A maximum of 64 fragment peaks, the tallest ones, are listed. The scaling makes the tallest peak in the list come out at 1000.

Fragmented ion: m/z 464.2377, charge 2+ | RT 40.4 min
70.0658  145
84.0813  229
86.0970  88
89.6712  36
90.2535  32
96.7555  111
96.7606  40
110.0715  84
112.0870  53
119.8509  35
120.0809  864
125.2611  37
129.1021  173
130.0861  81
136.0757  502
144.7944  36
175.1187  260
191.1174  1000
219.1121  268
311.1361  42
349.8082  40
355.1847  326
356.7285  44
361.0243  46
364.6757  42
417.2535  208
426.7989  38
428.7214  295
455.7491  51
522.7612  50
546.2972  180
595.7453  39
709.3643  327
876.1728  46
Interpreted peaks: y1 175.12, y3 417.25, y4 546.30, y5 709.36, y5++ 355.18, y6++ 428.72, b2 219.11, a2 191.12, internal FY 311.14, immonium K-NH3 84.08, immonium R-NH3 112.09, immonium F 120.08, immonium Y 136.08
Candidate peptides:
* AFYENKR (0.99)
Monoisotopic mass: 926.4610 Da
Error: -0.2 ppm
Cleavages seen: 5 of 6
Measured neutral mass: 926.461 Da

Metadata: Origin (species): Trichoplax sp. H2. Sample details: material: whole animals. Digestion enzyme: trypsin. Run on Q Exactive, fragmented with HCD.